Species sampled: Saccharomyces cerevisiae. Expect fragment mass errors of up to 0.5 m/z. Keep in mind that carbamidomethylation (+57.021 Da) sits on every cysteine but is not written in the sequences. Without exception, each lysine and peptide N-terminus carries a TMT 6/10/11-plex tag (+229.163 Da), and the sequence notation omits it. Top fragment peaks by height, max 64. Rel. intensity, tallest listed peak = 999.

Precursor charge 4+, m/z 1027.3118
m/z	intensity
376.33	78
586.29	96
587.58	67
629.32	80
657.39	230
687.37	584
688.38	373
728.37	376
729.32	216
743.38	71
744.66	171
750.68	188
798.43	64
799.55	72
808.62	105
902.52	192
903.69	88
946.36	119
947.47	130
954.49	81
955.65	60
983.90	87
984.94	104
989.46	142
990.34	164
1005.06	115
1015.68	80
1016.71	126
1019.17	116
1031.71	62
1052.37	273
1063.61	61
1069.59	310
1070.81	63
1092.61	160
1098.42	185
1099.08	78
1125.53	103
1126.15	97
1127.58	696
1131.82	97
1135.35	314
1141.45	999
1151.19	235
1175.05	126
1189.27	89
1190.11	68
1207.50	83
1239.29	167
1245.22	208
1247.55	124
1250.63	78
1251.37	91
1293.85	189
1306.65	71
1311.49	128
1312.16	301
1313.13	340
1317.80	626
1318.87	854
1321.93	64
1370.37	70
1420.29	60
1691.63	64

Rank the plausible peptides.
QNNAAPEGEQTTCVEKFEELKLSQPTLK - 99%

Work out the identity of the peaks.
376.33	y1
586.29	b3
629.32	a4
657.39	b4
687.37	y4
728.37	b5
729.32	b5 M+1
743.38	y9^2
798.43	y5-NH3
902.52	y6
903.69	y6 M+1
946.36	y12^2
954.49	b7
955.65	b7 M+1
1015.68	y7
1189.27	y14^2
1311.49	b19^2
1318.87	y16^2
1420.29	y18^2

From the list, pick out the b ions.
b3, b4, b5, b7 and b19.

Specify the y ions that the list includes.
y1, y4, y6, y7, y9, y12, y14, y16 and y18.

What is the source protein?
ATP-dependent RNA helicase HAS1 (HAS1, Q03532), residues 28 to 55.

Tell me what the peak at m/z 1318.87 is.
The m/z 1318.87 peak is y16^2, meaning the last 16 residues (CVEKFEELKLSQPTLK), charge 2+.